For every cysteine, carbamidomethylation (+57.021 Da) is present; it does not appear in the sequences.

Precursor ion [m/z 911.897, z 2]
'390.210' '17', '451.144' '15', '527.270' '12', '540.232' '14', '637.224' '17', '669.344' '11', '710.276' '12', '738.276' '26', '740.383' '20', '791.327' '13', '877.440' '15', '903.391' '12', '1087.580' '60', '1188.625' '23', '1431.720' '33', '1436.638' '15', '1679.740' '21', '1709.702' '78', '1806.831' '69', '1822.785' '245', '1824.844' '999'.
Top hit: IPTYEDQWSYYDDK - 0.60; else none of these - 0.40
Precursor neutral mass: 1821.779 Da
Annotated peaks:
m/z 540.232: y4+
m/z 1709.702: y13+
m/z 903.391: parent-NH3++
m/z 1822.785: parent+

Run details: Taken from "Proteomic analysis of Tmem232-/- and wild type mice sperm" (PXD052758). Sample: Mus musculus. Conditions of this sample: material: sperm from caudal epididymis; time: 8 weeks old; multiplexed genotypes: Tmem232 knockout and wild type. Enzyme: trypsin. The instrument used was timsTOF Pro. Fragments with a clear isotope pattern were recalculated as singly charged ions.